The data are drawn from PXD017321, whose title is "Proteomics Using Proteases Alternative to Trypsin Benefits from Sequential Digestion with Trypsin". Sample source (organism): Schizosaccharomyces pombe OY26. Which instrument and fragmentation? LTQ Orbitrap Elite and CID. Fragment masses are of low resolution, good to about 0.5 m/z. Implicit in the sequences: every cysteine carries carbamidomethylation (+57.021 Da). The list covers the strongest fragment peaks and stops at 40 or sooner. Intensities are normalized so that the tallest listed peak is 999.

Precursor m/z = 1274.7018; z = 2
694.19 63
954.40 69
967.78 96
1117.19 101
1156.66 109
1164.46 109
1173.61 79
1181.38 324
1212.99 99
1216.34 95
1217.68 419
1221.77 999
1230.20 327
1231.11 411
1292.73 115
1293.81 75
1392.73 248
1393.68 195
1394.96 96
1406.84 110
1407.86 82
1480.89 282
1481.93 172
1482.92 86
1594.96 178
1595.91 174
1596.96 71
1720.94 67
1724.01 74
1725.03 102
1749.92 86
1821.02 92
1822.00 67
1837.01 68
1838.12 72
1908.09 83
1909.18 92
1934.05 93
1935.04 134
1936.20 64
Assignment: DYFSKALENPARPFLAILGGAKVA
ID confidence: 90%
PTMs: none
Calculated monoisotopic mass: 2547.3849 Da
Mass error: +1.6 ppm
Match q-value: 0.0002
Neutral mass: 2547.389 Da
Stretches of unproven order: Y2-K5, P10-R12, P13-L15, L18-V23
Fragment annotation:
* 1156.66 = y(12)
* 1480.89 = y(15)
* 1594.96 = y(16)
* 1724.01 = y(17)
* 1837.01 = y(18)
* 1908.09 = y(19)
* 1217.68 = y(23)^2
* 954.40 = b(8)
* 1392.73 = b(12)
* 1749.92 = b(15)
* 1821.02 = b(16)
* 1934.05 = b(17)
* 967.78 = b(17)^2
* 1230.20 = b(23)^2
* 1393.68 = b(12) M+1
* 1481.93 = y(15) M+1
* 1595.91 = y(16) M+1
* 1822.00 = b(16) M+1
* 1838.12 = y(18) M+1
* 1909.18 = y(19) M+1
* 1935.04 = b(17) M+1